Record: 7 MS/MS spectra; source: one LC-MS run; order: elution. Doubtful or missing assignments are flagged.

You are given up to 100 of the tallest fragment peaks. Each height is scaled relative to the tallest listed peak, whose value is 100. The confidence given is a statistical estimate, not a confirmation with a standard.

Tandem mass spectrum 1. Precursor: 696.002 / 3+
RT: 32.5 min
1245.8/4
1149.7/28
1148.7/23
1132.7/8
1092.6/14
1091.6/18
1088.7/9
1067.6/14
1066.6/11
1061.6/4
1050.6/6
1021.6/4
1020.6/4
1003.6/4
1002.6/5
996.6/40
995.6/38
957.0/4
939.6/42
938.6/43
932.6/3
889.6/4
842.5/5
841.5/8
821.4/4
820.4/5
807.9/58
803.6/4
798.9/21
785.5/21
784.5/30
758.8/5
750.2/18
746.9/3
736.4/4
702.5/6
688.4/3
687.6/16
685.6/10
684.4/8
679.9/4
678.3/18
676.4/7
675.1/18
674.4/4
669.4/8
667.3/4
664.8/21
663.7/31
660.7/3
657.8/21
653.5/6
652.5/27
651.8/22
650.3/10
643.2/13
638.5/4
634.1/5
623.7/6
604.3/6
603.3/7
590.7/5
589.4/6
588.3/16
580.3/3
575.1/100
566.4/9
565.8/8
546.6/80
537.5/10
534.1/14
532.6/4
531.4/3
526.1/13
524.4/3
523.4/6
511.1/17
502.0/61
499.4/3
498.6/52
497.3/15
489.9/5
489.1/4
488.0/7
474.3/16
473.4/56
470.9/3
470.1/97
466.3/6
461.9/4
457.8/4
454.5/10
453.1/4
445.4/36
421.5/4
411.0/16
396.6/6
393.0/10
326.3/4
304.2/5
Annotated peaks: y(4) (473.4), y(5) +D (588.3), y(6) +V (687.6), y(7) +P (784.5), y(7)++ (393.0), y(8) +G (841.5), y(9) +P (938.6), y(9)++ (470.1), y(10) +G (995.6), y(10)++ (498.6), y(11) +A (1066.6), y(11)++ (534.1), y(13)++ +SL (634.1), b(5) (820.4), b(5)++ (411.0), b(7) +SL (1020.6), b(7)++ (511.1), b(8) +A (1091.6), b(8)++ (546.6), b(9) +G (1148.7), b(9)++ (575.1), b(10) +P (1245.8), b(13)++ +GPV (750.2), b(3)-H3PO4 (523.4), b(4)-H3PO4++ (326.3), b(6)-H2O (889.6), b(7)-H2O (1002.6), b(7)-H3PO4++ (461.9), b(8)-H3PO4++ (497.3), b(9)-H3PO4 (1050.6), b(9)-H3PO4++ (526.1), b(2) or b(6)++ (454.5), b(11)++ or b(12)-H3PO4++ (651.8), p-H3PO4+++ (663.7), y(4) isotope (474.3), y(5) isotope (589.4), y(6) isotope (688.4), b(5) isotope (821.4), y(8) isotope (842.5), b(8) isotope (1092.6)
Sequence: (tmt)-SHS(ph)QASLAGPGPVDPSNR (confidence 50%); else (tmt)-S(ph)HSQASLAGPGPVDPSNR (confidence 35%)

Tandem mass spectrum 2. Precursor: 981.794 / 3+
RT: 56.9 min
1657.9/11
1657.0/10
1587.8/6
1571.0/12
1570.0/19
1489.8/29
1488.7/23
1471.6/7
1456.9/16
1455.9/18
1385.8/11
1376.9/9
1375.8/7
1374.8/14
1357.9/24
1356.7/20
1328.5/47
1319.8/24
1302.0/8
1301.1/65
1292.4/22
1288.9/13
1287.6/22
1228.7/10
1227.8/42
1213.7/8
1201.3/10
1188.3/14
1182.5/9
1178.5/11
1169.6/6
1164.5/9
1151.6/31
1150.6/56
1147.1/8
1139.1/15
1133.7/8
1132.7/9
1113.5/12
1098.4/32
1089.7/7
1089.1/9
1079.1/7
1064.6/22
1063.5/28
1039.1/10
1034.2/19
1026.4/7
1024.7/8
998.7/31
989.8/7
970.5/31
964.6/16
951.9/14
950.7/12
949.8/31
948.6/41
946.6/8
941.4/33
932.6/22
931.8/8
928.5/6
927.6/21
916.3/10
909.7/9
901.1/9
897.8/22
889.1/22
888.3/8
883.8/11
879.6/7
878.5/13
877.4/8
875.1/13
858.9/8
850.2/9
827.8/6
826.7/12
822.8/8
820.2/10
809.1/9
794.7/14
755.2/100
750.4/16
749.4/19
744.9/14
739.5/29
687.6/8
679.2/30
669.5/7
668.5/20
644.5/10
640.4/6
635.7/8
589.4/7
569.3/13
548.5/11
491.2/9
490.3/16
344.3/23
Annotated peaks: y(4) (490.3), y(5) +V (589.4), y(6) +C(cam) (749.4), y(7) +Q (877.4), y(8) +A (948.6), y(9) +N(deam) (1063.5), y(10) +S (1150.6), y(11) +H (1287.6), y(11)++ (644.5), y(12) +S (1374.8), y(13) +N (1488.7), y(13)++ (744.9), y(14) +V (1587.8), y(14)++ (794.7), y(15)++ +E (858.9), y(16)++ +N (916.3), y(21)++ (1188.3), b(1) +(tmt)-N (344.3), b(3) +PQ (569.3), b(4) +V (668.5), b(5) +A (739.5), b(6) +S (826.7), b(7) +T (927.6), b(8) +W (1113.5), b(10) +NE (1356.7), b(11) +V (1455.9), b(12) +N (1570.0), b(13) +S (1657.0), b(14)++ +H (897.8), b(15)++ +S (941.4), b(16)++ +N(deam) (998.7), b(17)++ +A (1034.2), b(18)++ +Q (1098.4), b(20)++ +C(cam)V (1227.8), b(22)++ +SN (1328.5), y(13)-NH3 (1471.6), b(13)-H2O++ (820.2), b(16)-H2O++ (989.8), b(18)-H2O++ (1089.1), a(4) (640.4), b(4) isotope (669.5), b(6) isotope (827.8), b(7) isotope (928.5), y(8) isotope (949.8), y(9) isotope (1064.6), y(10) isotope (1151.6), y(12) isotope (1375.8), b(11) isotope (1456.9), b(12) isotope (1571.0), b(13) isotope (1657.9)
Sequence: (tmt)-NPQVASTWNEVNSHSN(deam)AQC(cam)VSNNR (confidence 95%)

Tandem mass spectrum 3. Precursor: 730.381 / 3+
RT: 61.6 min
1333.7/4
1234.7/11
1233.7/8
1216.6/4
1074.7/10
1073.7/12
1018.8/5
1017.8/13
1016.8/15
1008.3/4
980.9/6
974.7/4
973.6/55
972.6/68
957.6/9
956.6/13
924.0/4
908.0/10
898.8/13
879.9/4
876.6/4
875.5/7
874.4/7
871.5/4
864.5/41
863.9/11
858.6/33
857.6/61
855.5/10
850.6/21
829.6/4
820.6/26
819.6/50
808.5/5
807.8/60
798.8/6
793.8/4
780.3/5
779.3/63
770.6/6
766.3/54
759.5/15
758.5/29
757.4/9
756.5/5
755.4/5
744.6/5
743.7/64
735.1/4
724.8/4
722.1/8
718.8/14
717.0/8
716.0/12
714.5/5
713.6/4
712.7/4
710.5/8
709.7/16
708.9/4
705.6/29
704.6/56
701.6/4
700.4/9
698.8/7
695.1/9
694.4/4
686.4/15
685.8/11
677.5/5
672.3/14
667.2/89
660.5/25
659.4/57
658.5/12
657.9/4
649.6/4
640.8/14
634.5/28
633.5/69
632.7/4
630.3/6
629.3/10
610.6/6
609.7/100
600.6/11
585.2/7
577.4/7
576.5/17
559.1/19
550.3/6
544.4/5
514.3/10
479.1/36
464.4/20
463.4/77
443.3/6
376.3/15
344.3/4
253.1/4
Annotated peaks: y(1) +K(tmt) (376.3), y(2) +S (463.4), y(3) +I (576.5), y(4) +G (633.5), y(5) +A (704.6), y(6) +D (819.6), y(7) +H (956.6), y(7)++ (479.1), y(8)++ +C(cam) (559.1), y(9)++ +T (609.7), y(10)++ +N(deam) (667.2), y(12)++ +VV (766.3), b(1) +(tmt)-N (344.3), b(2) +V (443.3), b(3) +T (544.4), b(4) +D (659.4), b(5) +V (758.5), b(6) +V (857.6), b(7) +N(deam) (972.6), b(8) +T (1073.7), b(9) +C(cam) (1233.7), b(10)++ +H (685.8), b(11)++ +D (743.7), b(12)++ +A (779.3), b(13)++ +G (807.8), b(14)++ +I (863.9), y(9)-H2O++ (600.6), b(9)-NH3 (1216.6), a(6) (829.6), y(2) isotope (464.4), y(3) isotope (577.4), y(4) isotope (634.5), b(4) isotope (660.5), y(5) isotope (705.6), b(5) isotope (759.5), y(6) isotope (820.6), b(6) isotope (858.6), y(7) isotope (957.6), b(8) isotope (1074.7)
Sequence: (tmt)-NVTDVVN(deam)TC(cam)HDAGISK(tmt) (confidence 98%)

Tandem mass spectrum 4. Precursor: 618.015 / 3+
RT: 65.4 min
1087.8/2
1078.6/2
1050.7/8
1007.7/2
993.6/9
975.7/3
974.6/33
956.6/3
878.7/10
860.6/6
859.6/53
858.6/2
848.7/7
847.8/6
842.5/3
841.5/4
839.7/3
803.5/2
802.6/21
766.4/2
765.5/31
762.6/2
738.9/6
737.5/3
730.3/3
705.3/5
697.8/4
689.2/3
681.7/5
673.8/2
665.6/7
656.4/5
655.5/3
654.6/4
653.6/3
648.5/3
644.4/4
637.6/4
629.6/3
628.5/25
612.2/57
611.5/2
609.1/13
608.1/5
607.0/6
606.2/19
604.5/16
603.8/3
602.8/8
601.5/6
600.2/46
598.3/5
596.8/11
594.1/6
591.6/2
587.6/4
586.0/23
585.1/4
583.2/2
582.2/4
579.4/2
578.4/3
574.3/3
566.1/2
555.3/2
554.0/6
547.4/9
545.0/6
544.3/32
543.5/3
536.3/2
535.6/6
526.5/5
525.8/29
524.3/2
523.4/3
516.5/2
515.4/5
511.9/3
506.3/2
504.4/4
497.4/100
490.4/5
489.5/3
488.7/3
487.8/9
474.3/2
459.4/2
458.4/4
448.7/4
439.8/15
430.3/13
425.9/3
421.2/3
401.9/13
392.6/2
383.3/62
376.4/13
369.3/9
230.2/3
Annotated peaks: y(1) +K(tmt) (376.4), y(2) +N (490.4), y(3) +G (547.4), y(4) +G (604.5), y(6) +PT (802.6), y(6)++ (401.9), y(7) +G (859.6), y(8) +N(deam) (974.6), y(8)++ (487.8), y(9) +I (1087.8), y(9)++ (544.3), b(2) +(tmt)-VE (458.4), b(3) +G (515.4), b(4) +L (628.5), b(5) +H (765.5), b(5)++ (383.3), b(6) +I (878.7), b(6)++ (439.8), b(7) +N(deam) (993.6), b(8) +G (1050.7), b(8)++ (525.8), a(2) or y(7)++ (430.3), b(7)++ or b(3)-H2O (497.4), p-H2O+++ (612.2), b(3) isotope (516.5), b(4) isotope (629.6), b(5) isotope (766.4), y(6) isotope (803.5), y(8) isotope (975.7)
Sequence: (tmt)-VEGLHIN(deam)GPTGGNK(tmt) (confidence 99%)

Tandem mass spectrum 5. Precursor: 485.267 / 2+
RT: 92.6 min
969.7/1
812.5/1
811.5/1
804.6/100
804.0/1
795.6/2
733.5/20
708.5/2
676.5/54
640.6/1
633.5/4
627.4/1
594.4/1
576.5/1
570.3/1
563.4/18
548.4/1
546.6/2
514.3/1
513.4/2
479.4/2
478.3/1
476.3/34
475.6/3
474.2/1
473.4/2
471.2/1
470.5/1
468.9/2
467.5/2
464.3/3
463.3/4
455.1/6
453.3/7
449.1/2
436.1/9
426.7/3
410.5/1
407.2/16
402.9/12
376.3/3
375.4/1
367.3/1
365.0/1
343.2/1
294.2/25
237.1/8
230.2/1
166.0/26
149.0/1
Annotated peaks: y(1) +M(ox) (166.0), y(2) +A (237.1), y(3) +G (294.2), y(4) +L (407.2), b(3) +(tmt)-IGY (563.4), b(4) +L (676.5), b(5) +G (733.5), b(6) +A (804.6), p-H2O++ (476.3)
Sequence: (tmt)-IGYLGAM(ox) (confidence 99%)

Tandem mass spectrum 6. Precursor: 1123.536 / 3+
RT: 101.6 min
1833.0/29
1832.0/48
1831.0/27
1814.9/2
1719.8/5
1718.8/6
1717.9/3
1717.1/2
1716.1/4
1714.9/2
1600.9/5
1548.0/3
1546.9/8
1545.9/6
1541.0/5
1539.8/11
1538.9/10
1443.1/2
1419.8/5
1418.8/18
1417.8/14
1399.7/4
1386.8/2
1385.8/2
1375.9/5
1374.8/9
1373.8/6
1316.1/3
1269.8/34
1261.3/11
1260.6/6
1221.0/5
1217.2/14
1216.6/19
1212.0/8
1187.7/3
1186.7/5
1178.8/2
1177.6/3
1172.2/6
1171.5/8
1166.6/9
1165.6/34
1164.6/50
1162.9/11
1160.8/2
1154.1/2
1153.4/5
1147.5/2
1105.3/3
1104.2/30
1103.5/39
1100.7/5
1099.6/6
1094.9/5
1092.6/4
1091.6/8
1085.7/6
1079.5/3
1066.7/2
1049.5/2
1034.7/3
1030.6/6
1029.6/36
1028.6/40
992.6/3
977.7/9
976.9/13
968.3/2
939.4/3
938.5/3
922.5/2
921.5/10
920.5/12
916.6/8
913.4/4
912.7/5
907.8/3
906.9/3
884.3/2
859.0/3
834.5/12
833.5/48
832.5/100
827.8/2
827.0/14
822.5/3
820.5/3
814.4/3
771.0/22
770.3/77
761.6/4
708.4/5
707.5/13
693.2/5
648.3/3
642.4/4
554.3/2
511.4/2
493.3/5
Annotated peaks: y(7) (648.3), y(9) +PS (832.5), y(11) +PV (1028.6), y(12) +A (1099.6), y(13) +S (1186.7), y(17) (1538.9), y(17)++ (770.3), y(20)++ +GDL (912.7), y(22)++ +GA (976.9), y(25)++ +PGV (1103.5), y(27)++ +PE (1216.6), b(7) (938.5), b(9) +PE (1164.6), b(12) +PGV (1417.8), b(14) +GA (1545.9), b(16) +GD (1717.9), b(17) +L (1831.0), b(23)++ (1171.5), b(5)-H3PO4 (642.4), b(6)-NH3 (820.5), b(7)-H2O (920.5), b(20)-H3PO4++ (992.6), y(9) isotope (833.5), b(9) isotope (1165.6), y(13) isotope (1187.7)
Sequence: (tmt)-GQASS(ph)PTPEPGVGAGDLPGPTSAPVPSGSQSGGR (confidence 65%); else (tmt)-GQAS(ph)SPTPEPGVGAGDLPGPTSAPVPSGSQSGGR (confidence 15%)

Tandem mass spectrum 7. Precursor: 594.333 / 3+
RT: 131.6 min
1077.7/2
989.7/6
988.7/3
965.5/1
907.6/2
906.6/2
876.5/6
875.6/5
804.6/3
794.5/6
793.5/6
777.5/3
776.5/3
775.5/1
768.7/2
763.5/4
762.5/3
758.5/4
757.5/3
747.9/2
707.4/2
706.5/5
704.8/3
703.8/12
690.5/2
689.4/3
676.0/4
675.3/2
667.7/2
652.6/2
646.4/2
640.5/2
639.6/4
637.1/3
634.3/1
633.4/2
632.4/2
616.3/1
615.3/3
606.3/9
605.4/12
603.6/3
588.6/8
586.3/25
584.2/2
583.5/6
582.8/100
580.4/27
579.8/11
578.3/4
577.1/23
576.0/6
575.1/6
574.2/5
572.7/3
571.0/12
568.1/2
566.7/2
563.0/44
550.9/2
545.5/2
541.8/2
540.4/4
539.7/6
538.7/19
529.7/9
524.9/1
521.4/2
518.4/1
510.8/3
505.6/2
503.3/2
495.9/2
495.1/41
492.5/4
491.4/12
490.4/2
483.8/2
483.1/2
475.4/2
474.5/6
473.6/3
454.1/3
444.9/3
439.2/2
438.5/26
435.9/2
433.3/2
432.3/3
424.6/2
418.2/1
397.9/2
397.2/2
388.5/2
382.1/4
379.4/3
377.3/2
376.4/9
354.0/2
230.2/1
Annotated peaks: y(1) +K(tmt) (376.4), y(2) +D (491.4), y(3) +N (605.4), y(4) +T (706.5), y(5) +S (793.5), y(6)++ +L (454.1), b(4) (615.3), b(5) +F (762.5), b(6) +L (875.6), b(6)++ (438.5), b(7) +L (988.7), b(7)++ (495.1), b(8)++ +S (538.7), b(11)++ +TND (703.8), y(4)-NH3 (689.4), y(5)-NH3 (776.5), b(8)-H2O++ (529.7), b(9)-H2O++ (579.8), p-H2O+++ (588.6), y(1) isotope (377.3), y(2) isotope (492.5), b(4) isotope (616.3), y(4) isotope (707.4)
Sequence: (tmt)-N(deam)AAQFLLSTNDK(tmt) (confidence 55%); else (tmt)-NAAQ(deam)FLLSTNDK(tmt) (confidence 30%)

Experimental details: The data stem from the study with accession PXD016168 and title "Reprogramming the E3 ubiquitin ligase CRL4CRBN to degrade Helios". The sample comes from Homo sapiens. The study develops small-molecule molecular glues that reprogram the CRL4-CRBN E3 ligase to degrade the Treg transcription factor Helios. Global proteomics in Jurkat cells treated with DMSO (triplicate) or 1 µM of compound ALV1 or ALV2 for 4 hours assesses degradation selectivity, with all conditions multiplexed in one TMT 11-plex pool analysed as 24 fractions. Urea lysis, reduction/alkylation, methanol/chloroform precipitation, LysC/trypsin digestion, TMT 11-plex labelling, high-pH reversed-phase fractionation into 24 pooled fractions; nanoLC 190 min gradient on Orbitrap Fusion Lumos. Sample conditions: run type: fraction series; strain: Jurkat; material: cells; health: T-cell acute lymphoblastic leukemia cell line; time: 4 hours; tmt channels: vehicle (DMSO) x3, ALV1 1 µM, ALV2 1 µM; fraction: 18. Protease for the digest: trypsin. The measurements used Orbitrap Fusion Lumos as the mass spectrometer and CID for fragmentation. Low-resolution MS/MS; allow 0.5 m/z on fragment masses.